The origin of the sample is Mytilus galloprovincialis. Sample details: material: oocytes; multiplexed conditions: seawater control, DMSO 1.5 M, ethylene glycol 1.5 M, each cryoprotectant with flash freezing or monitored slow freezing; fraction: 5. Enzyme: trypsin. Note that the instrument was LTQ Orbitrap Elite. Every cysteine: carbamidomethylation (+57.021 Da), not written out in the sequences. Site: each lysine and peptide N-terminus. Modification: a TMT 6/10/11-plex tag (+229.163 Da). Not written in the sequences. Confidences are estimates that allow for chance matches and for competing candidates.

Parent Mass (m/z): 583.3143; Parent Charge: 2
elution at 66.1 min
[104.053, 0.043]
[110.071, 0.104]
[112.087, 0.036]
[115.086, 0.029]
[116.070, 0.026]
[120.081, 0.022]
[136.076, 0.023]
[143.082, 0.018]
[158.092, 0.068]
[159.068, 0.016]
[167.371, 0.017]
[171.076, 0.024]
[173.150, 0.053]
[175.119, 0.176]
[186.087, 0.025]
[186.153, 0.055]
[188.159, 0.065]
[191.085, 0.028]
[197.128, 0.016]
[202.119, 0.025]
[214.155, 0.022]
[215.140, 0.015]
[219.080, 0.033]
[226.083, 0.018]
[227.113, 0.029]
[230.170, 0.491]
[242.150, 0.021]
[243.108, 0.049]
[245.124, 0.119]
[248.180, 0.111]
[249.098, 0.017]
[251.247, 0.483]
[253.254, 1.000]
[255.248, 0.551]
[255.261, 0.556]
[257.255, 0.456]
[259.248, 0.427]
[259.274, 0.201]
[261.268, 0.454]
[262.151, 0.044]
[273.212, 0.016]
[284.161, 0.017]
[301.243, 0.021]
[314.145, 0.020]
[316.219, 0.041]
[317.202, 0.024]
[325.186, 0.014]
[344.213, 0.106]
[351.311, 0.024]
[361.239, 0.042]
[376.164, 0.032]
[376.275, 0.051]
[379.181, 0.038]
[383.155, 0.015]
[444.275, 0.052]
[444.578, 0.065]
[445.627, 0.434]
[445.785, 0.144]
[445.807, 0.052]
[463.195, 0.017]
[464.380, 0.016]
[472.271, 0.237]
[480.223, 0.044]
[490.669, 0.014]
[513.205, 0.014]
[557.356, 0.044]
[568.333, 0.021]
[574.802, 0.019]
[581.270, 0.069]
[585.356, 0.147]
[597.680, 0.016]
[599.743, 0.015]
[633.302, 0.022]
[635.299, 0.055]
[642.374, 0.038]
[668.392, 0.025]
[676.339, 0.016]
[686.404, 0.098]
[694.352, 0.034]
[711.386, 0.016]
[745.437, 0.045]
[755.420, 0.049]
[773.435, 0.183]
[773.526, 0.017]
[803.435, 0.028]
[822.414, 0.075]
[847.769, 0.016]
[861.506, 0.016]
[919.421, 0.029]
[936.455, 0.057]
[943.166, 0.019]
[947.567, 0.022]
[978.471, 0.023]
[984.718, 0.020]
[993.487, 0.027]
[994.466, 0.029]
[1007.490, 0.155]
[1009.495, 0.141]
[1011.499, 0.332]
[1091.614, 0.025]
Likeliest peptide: NQLTSMSR (confidence 0.99)
Molecular formula: C44[13C]4H85N14[15N]O16S
Protein match: Eukaryotic translation initiation factor 3 subunit A (MGAL_10B047468, A0A8B6EYI6)
Position in protein: 517-524
Precursor neutral mass: 1164.614 Da
Order not fixed by the main ion series: none
Fragment annotation:
mz,ion
230.170,intact tag
472.271,b2
773.435,b5
175.119,y1
585.356,b3
245.124,y2-NH3
344.213,b1
686.404,b4
822.414,y7
581.270,y5
158.092,y1-NH3
444.275,a2
755.420,b5-H2O
745.437,a5
557.356,a3
480.223,y4
262.151,y2
104.053,M immonium
316.219,a1
112.087,R-NH3 immonium
694.352,y6
376.164,y3-NH3
668.392,b4-H2O
568.333,b3-NH3
574.802,precursor-NH3(2+)
463.195,y4-NH3
676.339,y6-H2O